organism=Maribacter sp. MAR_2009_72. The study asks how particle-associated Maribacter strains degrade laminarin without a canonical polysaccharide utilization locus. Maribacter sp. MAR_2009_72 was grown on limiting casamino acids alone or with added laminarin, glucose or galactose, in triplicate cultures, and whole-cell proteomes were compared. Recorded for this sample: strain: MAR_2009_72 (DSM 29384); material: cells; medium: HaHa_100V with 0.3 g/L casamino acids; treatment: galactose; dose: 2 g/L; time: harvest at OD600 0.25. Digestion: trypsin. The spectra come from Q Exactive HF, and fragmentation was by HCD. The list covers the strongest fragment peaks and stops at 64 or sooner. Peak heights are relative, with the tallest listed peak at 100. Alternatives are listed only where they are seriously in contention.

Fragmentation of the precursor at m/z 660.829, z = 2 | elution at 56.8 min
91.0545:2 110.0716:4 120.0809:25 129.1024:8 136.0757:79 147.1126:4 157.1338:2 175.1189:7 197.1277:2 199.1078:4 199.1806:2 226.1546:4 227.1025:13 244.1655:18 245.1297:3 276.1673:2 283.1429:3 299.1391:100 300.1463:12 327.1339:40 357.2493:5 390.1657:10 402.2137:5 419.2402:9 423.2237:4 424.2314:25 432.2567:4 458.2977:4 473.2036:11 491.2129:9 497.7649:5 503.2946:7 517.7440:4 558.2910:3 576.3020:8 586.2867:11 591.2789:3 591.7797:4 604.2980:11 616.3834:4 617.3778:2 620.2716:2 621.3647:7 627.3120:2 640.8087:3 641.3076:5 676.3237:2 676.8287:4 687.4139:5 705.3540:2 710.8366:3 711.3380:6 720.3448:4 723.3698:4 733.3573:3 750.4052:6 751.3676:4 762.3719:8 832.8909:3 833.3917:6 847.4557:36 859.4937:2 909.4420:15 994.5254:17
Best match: no confident match
Neutral mass: 1319.643 Da